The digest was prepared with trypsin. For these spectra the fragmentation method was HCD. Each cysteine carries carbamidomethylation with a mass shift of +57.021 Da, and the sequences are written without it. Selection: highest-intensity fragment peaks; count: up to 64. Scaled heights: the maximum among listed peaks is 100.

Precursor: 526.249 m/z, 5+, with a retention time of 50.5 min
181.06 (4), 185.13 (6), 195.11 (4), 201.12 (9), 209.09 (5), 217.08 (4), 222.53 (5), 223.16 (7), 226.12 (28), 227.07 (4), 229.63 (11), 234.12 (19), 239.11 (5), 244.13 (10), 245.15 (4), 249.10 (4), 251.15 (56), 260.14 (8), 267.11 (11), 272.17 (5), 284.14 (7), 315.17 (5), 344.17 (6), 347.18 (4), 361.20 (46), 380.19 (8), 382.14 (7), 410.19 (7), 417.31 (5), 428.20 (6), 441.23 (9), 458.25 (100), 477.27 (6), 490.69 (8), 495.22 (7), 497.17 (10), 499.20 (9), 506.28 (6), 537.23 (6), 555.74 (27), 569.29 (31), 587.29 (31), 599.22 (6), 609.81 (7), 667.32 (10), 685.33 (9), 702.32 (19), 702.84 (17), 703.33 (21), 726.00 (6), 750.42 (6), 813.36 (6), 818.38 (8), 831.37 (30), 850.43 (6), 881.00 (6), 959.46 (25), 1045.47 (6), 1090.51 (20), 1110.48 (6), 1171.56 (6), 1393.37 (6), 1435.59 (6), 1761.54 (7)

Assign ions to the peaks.
458.25 y3
251.15 b2
361.20 y2
569.29 y4-H2O
587.29 y4
831.37 y6
555.74 b9++
959.46 y7
1090.51 y8
702.32 y5
702.84 y11++
267.11 int(HE)
229.63 y3++
497.17 int(HEDD)
667.32 y10++
244.13 int(DK)
441.23 y3-NH3
380.19 b3
260.14 int(KM)
818.38 b20+++
495.22 b4
284.14 int(PW)
609.81 y9++
382.14 int(HED)
223.16 a2
813.36 y6-H2O
1110.48 b9
344.17 y2-NH3
185.13 int(IA)
537.23 y8-NH3++
239.11 int(HE-CO)
315.17 int(ADK)
249.10 int(HE-H2O)

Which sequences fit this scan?
LHEDDKEQDIADKMKEDEPWR
Certainty: 0.99

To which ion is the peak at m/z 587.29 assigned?
It is y4 at m/z 587.29: the last 4 residues (EPWR), charge 1+.

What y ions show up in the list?
y2, y3, y4, y5, y6, y7, y8, y9, y10 and y11.